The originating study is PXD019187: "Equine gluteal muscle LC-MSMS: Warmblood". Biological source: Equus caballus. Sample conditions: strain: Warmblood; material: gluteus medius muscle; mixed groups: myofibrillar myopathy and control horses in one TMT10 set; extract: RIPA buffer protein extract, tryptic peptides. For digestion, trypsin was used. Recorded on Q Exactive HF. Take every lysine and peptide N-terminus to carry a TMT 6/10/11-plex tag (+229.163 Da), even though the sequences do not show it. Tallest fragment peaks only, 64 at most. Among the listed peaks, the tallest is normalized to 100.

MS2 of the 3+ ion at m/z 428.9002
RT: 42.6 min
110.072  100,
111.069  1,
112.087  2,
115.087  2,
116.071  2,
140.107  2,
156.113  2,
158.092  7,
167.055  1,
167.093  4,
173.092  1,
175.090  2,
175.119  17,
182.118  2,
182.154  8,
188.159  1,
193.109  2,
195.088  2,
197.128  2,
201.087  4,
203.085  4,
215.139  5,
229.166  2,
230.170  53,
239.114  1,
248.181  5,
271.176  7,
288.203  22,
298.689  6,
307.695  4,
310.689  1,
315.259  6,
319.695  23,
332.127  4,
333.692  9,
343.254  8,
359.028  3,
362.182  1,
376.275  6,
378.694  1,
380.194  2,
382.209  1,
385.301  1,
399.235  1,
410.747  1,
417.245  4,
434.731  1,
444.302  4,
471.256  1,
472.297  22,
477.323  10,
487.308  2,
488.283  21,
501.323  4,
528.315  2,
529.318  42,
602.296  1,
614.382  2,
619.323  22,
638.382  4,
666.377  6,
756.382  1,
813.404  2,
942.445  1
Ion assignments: {"y1": 175.119, "y2": 288.203, "y3": 417.245, "y4": 488.283, "y5": 619.323, "y6": 756.382, "y6^2": 378.694, "y7": 813.404, "y8": 942.445, "b1": 343.254, "b2": 472.297, "b3": 529.318, "b4": 666.377, "b4^2": 333.692, "b6^2": 434.731, "y1-NH3": 158.092, "y2-NH3": 271.176, "y3-H2O": 399.235, "y4-NH3": 471.256, "y5-NH3": 602.296, "a1": 315.259, "a2": 444.302, "a3": 501.323, "a4": 638.382, "int. GH-CO": 167.093, "int. AE-CO": 173.092, "int. MA-CO": 175.090, "int. GH": 195.088, "int. AE": 201.087, "int. MA": 203.085, "int. MAE": 332.127, "immonium H": 110.072, "immonium R-NH3": 112.087, "intact tag": 230.170}
Call: LEGHMAELR 99%
Mods: only the fixed ones | Monoisotopic mass: 1283.6859 Da | Precursor error: -5.5 ppm | Intensity explained: 79% | Source protein: Obscurin (OBSCN, A0A9L0SKN7) | Residues: 2755-2763 | Order taken from the database: none